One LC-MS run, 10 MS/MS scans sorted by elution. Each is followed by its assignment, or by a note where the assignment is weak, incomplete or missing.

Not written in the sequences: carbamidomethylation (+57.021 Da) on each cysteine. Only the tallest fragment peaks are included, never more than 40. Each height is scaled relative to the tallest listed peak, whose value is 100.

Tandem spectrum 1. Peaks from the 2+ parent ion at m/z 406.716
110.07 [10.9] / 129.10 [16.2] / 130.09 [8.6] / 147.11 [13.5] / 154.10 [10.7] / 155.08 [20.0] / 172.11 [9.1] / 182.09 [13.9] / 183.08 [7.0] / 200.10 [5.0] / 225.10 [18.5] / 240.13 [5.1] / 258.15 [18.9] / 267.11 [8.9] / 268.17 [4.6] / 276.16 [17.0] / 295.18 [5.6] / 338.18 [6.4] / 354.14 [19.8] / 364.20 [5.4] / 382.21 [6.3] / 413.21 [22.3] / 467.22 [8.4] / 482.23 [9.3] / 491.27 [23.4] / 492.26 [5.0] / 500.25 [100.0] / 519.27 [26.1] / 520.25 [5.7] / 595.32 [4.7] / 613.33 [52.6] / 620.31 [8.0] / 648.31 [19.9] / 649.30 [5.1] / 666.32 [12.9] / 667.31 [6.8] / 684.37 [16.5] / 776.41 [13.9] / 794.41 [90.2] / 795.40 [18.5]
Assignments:
147.11: y1
276.16: y2
413.21: y3
500.25: y4
613.33: y5
684.37: y6
200.10: b2
666.32: b6
129.10: y1-H2O
130.09: y1-NH3
258.15: y2-H2O
482.23: y4-H2O
595.32: y5-H2O
182.09: b2-H2O
183.08: b2-NH3
295.18: b3-H2O
382.21: b4-H2O
519.27: b5-H2O
520.25: b5-NH3
648.31: b6-H2O
649.30: b6-NH3
172.11: a2
225.10: SH internal
267.11: HE internal
338.18: ISH internal
354.14: SHE internal
467.22: ISHE internal
110.07: imm(H)
Proposed peptide: QAISHEK
Confidence in the match: very high

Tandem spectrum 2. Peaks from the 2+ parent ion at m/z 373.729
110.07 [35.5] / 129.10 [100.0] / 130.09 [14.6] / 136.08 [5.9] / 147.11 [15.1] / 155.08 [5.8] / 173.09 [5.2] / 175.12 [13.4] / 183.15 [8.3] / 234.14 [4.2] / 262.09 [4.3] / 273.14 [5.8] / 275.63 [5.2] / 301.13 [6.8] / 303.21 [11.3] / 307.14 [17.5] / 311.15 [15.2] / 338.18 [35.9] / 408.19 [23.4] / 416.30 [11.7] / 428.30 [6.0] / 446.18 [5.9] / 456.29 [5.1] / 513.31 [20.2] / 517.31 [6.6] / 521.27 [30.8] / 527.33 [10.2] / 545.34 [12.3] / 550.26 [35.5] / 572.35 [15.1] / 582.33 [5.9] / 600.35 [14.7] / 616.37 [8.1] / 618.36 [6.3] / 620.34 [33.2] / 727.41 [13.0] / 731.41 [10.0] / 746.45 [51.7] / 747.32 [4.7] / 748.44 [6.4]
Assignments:
147.11: y1
234.14: y2
456.29: b4
513.31: b5
600.35: b6
129.10: y1-H2O
130.09: y1-NH3
582.33: b6-H2O
428.30: a4
572.35: a6
746.45: precursor
Proposed peptide: RVTVGSK
Confidence in the match: moderate

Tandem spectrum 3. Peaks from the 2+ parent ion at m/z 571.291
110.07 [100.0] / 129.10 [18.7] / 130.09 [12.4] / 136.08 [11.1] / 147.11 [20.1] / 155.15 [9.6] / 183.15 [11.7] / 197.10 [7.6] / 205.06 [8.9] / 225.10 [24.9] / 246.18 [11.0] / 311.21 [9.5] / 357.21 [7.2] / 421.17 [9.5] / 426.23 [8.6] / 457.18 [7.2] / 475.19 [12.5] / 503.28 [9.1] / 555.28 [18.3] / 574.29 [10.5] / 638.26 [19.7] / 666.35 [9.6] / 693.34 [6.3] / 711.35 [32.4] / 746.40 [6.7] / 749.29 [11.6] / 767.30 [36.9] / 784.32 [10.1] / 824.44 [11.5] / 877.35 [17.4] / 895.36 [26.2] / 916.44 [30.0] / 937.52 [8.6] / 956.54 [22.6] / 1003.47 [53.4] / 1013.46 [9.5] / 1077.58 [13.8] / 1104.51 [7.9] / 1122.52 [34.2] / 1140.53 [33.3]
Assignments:
574.29: y5
711.35: y6
824.44: y7
937.52: y8
205.06: b2
693.34: y6-H2O
110.07: imm(H)
Proposed peptide: GM(ox)IIHTNSPR
Confidence in the match: moderate

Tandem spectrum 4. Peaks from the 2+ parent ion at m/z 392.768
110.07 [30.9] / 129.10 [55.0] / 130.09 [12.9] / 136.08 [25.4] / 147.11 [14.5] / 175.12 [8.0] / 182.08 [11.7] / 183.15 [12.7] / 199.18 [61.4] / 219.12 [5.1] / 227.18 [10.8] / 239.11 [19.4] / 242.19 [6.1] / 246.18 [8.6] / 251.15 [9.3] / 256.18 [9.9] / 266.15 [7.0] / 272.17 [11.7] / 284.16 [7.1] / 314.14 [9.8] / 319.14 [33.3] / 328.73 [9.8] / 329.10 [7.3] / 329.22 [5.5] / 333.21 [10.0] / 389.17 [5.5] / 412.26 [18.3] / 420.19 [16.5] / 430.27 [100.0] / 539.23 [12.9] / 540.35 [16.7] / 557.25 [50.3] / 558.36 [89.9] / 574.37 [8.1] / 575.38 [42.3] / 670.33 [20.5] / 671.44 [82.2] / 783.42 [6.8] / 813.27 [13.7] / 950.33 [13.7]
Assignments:
147.11: y1
246.18: y2
333.21: y3
430.27: y4
558.36: y5
671.44: y6
227.18: b2
129.10: y1-H2O
130.09: y1-NH3
412.26: y4-H2O
540.35: y5-H2O
199.18: a2
242.19: LK internal
266.15: PSV-H2O internal
284.16: PSV internal
Proposed peptide: ILKPSVK
Confidence in the match: very high

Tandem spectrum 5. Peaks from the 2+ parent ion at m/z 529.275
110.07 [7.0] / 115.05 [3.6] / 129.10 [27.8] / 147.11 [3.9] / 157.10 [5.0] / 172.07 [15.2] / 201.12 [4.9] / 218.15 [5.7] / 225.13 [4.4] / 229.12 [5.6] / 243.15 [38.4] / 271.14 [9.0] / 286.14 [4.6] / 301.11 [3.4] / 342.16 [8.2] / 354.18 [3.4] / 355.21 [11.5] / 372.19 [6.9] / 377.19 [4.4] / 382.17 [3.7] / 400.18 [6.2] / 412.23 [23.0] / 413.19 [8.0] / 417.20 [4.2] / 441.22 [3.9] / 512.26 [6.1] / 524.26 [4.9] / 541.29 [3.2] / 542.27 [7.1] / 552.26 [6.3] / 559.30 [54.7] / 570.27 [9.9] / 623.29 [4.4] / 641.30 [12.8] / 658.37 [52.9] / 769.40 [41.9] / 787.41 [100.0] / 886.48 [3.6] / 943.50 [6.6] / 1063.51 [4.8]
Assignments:
147.11: y1
218.15: y2
355.21: y3
412.23: y4
559.30: y5
658.37: y6
787.41: y7
886.48: y8
943.50: y9
115.05: b2
172.07: b3
271.14: b4
400.18: b5
129.10: y1-H2O
201.12: y2-NH3
542.27: y5-NH3
769.40: y7-H2O
382.17: b5-H2O
243.15: a4
372.19: a5
157.10: GV internal
229.12: VE internal
286.14: GVE internal
342.16: FGH internal
413.19: FGHA internal
441.22: VFGH internal
110.07: imm(H)
Proposed peptide: GGGVEVFGHAK
Confidence in the match: very high

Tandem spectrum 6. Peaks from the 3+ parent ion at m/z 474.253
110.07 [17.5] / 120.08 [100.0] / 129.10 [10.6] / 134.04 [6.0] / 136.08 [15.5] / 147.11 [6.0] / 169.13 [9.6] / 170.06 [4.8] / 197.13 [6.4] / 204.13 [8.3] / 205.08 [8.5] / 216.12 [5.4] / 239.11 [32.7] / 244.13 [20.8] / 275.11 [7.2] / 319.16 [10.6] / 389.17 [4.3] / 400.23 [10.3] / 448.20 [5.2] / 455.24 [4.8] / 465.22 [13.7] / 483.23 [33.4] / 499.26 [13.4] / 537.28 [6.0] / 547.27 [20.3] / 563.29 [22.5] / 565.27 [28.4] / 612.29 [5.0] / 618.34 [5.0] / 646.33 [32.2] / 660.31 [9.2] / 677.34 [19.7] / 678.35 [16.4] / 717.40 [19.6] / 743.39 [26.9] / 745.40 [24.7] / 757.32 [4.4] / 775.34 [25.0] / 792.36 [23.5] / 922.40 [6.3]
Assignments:
147.11: y1
204.13: y2
319.16: y3
448.20: y4
547.27: y5
743.39: y7
565.27: b6
678.35: b7
129.10: y1-H2O
239.11: a2
537.28: a6
110.07: imm(H)
Proposed peptide: EHGIGALPVVEN(deam)GK
Confidence in the match: very high

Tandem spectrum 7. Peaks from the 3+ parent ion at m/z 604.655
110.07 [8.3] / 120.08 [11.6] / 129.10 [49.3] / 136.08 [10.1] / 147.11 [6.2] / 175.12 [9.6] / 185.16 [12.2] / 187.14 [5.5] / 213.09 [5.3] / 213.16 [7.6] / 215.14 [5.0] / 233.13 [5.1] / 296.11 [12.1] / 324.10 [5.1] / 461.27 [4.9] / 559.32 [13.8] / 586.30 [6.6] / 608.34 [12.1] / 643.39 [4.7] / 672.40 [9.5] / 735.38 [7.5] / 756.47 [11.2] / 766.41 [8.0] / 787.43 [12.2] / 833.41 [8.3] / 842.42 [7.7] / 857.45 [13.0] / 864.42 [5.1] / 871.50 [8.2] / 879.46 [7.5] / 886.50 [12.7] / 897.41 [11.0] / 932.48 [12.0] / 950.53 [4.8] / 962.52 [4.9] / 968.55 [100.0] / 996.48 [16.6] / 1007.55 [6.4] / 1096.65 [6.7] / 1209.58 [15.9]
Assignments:
147.11: y1
586.30: y6
857.45: y9
842.42: b7
129.10: y1-H2O
110.07: imm(H)
Proposed peptide: KEDLIENIGTIAHSGSK
Confidence in the match: high

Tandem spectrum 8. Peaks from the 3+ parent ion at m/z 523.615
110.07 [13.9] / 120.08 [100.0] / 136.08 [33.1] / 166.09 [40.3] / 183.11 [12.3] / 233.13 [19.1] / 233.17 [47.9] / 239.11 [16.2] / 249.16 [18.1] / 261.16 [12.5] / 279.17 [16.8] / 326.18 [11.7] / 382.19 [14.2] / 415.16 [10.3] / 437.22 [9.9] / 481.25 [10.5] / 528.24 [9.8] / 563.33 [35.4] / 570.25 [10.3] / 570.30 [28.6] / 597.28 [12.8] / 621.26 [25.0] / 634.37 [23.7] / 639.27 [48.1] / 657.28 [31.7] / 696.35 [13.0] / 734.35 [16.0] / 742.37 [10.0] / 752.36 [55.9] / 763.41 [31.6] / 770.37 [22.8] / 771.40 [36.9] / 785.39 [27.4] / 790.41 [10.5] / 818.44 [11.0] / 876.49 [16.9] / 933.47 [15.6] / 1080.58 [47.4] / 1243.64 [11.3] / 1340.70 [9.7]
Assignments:
563.33: y4
634.37: y5
763.41: y6
876.49: y7
1080.58: y9
1243.64: y10
1340.70: y11
528.24: b5-NH3
120.08: imm(F)
136.08: imm(Y)
Proposed peptide: INPYGFIEAPYRK at M+1
Confidence in the match: very high

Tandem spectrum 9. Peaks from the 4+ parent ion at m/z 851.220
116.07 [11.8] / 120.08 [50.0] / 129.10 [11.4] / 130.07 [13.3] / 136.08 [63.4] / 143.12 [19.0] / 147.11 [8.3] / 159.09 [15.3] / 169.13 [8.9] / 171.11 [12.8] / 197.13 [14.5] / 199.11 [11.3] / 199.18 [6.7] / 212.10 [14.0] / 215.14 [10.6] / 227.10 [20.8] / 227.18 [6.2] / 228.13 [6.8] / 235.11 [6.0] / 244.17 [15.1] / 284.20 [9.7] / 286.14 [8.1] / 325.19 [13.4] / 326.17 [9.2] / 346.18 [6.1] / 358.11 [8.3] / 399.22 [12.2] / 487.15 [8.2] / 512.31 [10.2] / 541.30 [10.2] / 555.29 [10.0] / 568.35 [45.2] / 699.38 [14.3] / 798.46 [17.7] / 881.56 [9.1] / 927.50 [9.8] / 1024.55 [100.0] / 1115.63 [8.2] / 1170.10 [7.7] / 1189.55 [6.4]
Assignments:
147.11: y1
244.17: y2
568.35: y5
699.38: y6
798.46: y7
927.50: y8
1024.55: y9
171.11: b2
284.20: b3
129.10: y1-H2O
555.29: b6-H2O
143.12: a2
197.13: LT-H2O internal
199.11: PE-CO internal
199.18: LL-CO internal
212.10: PN internal
215.14: LT internal
227.10: PE internal
227.18: LL internal
228.13: NI internal
325.19: PNI internal
326.17: PEV internal
120.08: imm(F)
136.08: imm(Y)
Proposed peptide: GLLTGMGIVLKKMLGPNITEFYPEVMPNLPK at M+1
Confidence in the match: high

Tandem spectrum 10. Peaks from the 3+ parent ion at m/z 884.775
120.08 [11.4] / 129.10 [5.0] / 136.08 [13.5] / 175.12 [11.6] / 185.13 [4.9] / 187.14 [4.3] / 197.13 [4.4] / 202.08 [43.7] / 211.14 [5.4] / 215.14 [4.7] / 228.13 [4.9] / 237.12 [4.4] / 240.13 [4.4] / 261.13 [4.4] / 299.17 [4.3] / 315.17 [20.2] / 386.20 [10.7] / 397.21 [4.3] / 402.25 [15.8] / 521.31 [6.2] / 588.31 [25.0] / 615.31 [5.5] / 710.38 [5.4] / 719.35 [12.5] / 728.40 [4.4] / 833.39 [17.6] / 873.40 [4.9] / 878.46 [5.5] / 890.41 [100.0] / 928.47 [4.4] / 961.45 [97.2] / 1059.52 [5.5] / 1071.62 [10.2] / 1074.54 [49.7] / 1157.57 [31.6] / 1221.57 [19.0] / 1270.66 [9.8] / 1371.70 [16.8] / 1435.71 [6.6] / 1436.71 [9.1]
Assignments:
175.12: y1
402.25: y4
588.31: y6
719.35: y7
833.39: y8
890.41: y9
961.45: y10
1074.54: y11
1221.57: y12
1435.71: y14
202.08: b2
315.17: b3
386.20: b4
615.31: b6
728.40: b7
928.47: b9
1059.52: b10
873.40: y9-NH3
1157.57: y12-CH4SO
1270.66: y13-CH4SO
1371.70: y14-CH4SO
710.38: b7-H2O
185.13: IA internal
187.14: TL-CO internal
197.13: TL-H2O internal
215.14: TL internal
228.13: NI internal
261.13: LM(ox) internal
299.17: NIA internal
1436.71: y14 iso1
Proposed peptide: SNIAQTLAEMGVTLM(ox)LAGNMGEGAVR at M+2
Confidence in the match: very high

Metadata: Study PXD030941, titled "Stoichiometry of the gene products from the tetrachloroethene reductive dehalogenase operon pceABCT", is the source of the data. Enzyme: trypsin. Data acquired on Orbitrap Exploris 480.